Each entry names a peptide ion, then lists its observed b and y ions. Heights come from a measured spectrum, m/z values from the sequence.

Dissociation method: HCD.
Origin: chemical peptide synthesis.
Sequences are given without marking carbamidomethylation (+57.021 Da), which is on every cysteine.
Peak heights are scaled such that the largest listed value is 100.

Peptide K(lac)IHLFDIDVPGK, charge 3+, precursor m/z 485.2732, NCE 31
(147.113,14) "y1"
(151.097,4) "y3++"
(200.631,1) "y4++"
(204.134,15) "y2"
(258.145,1) "y5++"
(282.679,3) "b4++"
(301.187,100) "y3"
(314.207,2) "b2"
(314.687,1) "y6++"
(356.213,2) "b5++"
(400.255,20) "y4"
(413.727,27) "b6++"
(451.266,25) "b3"
(470.269,1) "b7++"
(502.277,1) "y9++"
(515.282,19) "y5"
(527.782,3) "b8++"
(564.350,18) "b4"
(570.806,1) "y10++"
(627.348,2) "y11++"
(628.366,8) "y6"
(711.419,5) "b5"
(743.393,5) "y7"
(826.446,33) "b6"
(890.462,1) "y8"
(939.530,3) "b7"
(1003.546,1) "y9"
(1054.557,13) "b8"
(1153.625,1) "b9"

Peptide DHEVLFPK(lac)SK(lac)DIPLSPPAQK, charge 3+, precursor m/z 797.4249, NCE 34
(147.113,14) "y1"
(253.093,15) "b2"
(275.171,2) "y2"
(346.208,2) "y3"
(382.136,25) "b3"
(419.245,13) "y8++"
(443.261,18) "y4"
(481.204,45) "b4"
(540.314,100) "y5"
(594.288,44) "b5"
(627.346,41) "y6"
(740.430,8) "y7"
(741.357,62) "b6"
(837.483,95) "y8"
(838.409,3) "b7"
(950.567,12) "y9"
(1038.526,11) "b8"
(1065.594,6) "y10"
(1125.557,4) "b9"
(1325.674,3) "b10"
(1352.742,6) "y12"
(1440.701,7) "b11"
(1553.785,3) "b12"

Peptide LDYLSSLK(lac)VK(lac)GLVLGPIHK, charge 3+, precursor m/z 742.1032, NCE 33
(147.113,12) "y1"
(229.118,54) "b2"
(284.172,36) "y2"
(392.182,52) "b3"
(494.309,27) "y4"
(505.266,4) "b4"
(546.303,4) "b9++"
(551.330,79) "y5"
(567.356,7) "y10++"
(592.298,3) "b5"
(616.890,4) "y11++"
(664.414,64) "y6"
(679.330,4) "b6"
(716.948,17) "y12++"
(763.482,39) "y7"
(773.490,6) "y13++"
(792.414,5) "b7"
(817.006,5) "y14++"
(860.522,18) "y15++"
(876.567,17) "y8"
(917.064,9) "y16++"
(933.588,100) "y9"
(992.530,6) "b8"
(998.596,6) "y17++"
(1133.704,89) "y10"
(1232.772,58) "y11"
(1348.736,5) "b11"
(1432.889,24) "y12"
(1545.973,4) "y13"
(1633.005,3) "y14"
(1720.037,6) "y15"

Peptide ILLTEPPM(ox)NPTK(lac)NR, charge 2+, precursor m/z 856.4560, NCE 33
(175.119,5) "y1"
(227.175,42) "b2"
(289.162,3) "y2"
(340.259,7) "b3"
(441.307,6) "b4"
(489.278,1) "y3"
(523.258,11) "y8++"
(570.350,1) "b5"
(571.785,100) "y9++"
(687.378,18) "y5"
(801.421,8) "y6"
(948.457,3) "y7"
(1045.510,13) "y8"
(1142.562,81) "y9"
(1271.605,9) "y10"
(1372.653,12) "y11"
(1485.737,4) "y12"